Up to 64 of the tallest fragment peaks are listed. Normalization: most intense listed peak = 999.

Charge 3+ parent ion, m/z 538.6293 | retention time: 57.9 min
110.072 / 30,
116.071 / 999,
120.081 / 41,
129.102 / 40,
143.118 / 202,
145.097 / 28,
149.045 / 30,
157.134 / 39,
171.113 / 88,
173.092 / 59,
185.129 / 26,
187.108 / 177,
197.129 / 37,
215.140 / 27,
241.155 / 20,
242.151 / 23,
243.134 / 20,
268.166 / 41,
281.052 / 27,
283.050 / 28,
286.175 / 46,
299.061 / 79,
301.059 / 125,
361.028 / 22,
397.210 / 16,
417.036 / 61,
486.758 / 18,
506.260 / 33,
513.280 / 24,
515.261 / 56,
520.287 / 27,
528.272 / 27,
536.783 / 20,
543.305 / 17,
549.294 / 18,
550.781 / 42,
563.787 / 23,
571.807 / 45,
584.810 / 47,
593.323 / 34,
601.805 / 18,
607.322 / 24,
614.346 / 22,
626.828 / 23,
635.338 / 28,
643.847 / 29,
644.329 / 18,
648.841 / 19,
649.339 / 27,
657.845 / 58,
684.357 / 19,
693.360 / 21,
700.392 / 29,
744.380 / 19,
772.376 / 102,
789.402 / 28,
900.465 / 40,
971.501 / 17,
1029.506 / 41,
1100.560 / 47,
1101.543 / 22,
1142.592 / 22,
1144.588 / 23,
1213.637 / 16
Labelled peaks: y1 116.07; y2 187.11; b2 171.11; b3 242.15; b5 513.28; b6 644.33; b7 772.38; b8 900.47; b9 1029.51; b9 2+ 515.26; b10 1142.59; b10 2+ 571.81; b12 2+ 657.85; b9-H2O 2+ 506.26; b12-H2O 2+ 648.84; b12-NH3 2+ 649.34; a2 143.12; a7 744.38; int TA-CO 145.10; int IA-CO 157.13; int TA 173.09; int IA 185.13; int IT-H2O 197.13; int IT 215.14; int EI 243.13; int ITA-H2O 268.17; int ITA 286.18
Best hit: GIADRMQKEITALAP
Probability correct: 0.98
Chemical formula: C69H120N20O22S
Theoretical neutral mass: 1612.8607 Da
Explained intensity: 67%
Backbone bonds with an ion: 11 of 14
Precursor neutral mass: 1612.866 Da

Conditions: Material from Siniperca chuatsi was analysed. The study profiles the peptidome of Chouguiyu, a traditional fermented mandarin fish, after 0, 4 and 8 days of fermentation, with three samples per time point. It aims to identify ACE inhibitory peptides, their precursor proteins, and the microbes whose proteases may form them. Conditions of this sample: material: fermented fish (Chouguiyu); treatment: spontaneous fermentation; time: 8 days fermentation; extract: peptide extract (0.01 M HCl, ethanol deproteinised). No protease digestion was performed before the peptides were measured. Mass spectrometer Q Exactive HF, fragmentation HCD.